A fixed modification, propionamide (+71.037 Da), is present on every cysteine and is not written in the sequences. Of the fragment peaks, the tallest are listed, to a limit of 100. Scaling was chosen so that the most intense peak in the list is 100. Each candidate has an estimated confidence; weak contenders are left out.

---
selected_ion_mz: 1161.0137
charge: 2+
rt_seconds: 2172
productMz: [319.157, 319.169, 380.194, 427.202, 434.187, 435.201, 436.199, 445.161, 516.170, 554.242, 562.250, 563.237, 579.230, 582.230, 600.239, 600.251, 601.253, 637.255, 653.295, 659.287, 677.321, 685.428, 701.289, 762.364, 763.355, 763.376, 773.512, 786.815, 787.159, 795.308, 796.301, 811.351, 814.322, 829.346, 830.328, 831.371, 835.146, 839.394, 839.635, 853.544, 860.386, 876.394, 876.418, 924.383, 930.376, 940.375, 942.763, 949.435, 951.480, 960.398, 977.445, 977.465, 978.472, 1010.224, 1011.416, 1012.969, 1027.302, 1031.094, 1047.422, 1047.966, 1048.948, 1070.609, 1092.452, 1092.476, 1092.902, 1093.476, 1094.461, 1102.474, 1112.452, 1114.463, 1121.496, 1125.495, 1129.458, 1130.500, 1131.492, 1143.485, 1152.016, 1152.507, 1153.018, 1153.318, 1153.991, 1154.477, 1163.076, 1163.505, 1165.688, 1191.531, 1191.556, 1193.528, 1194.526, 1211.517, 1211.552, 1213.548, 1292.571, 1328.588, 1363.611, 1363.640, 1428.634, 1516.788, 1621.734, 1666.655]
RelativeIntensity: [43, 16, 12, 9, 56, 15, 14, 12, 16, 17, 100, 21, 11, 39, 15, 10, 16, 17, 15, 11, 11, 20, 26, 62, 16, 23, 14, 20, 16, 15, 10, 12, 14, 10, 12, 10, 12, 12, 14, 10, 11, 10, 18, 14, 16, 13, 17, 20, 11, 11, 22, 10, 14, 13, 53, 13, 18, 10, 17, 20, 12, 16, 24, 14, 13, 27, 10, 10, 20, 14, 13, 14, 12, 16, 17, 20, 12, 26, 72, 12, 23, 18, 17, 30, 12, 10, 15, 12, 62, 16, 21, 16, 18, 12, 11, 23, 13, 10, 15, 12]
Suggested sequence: EPAQCTEQATVDTNSLQN[Deamidated]GDK
Match confidence: very likely, 90%
Runners-up: -
Molecular formula: C92H149N27O41S; Intensity explained: 38%; Bonds covered: 14 of 20; From protein: Breast carcinoma-amplified sequence 1 (BCAS1, O75363); Location: 521-541; Protein's organism: Homo sapiens; Measured neutral mass: 2320.013 Da
Labelled peaks:
* 562.250 = y5+
* 1153.018 = p-NH3++ M+1
* 762.364 = y7+
* 434.187 = y4+
* 1011.416 = b9-H2O+
* 319.157 = y3+
* 582.230 = b5-H2O+
* 1152.507 = p-NH3++
* 701.289 = b6+
* 1363.640 = y13+
* 977.445 = y9+
* 1211.552 = b11-H2O+
* 1112.452 = b10-H2O+
* 1047.966 = y19++
* 1292.571 = y12+
* 1130.500 = b10+
* 1191.556 = y11+
* 600.239 = b5+
* 1092.476 = y10+
* 940.375 = b8-H2O+
* 1152.016 = p-H2O++
* 830.328 = b7+
* 876.394 = y8+
* 1102.474 = a10+

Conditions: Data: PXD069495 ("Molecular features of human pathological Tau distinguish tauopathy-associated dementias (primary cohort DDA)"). The origin of the sample is Homo sapiens. Experimental condition: material: cerebral cortex; clinical group: chronic traumatic encephalopathy; extract: sarkosyl-insoluble fraction. The protease here was trypsin. The instrument used was timsTOF Pro.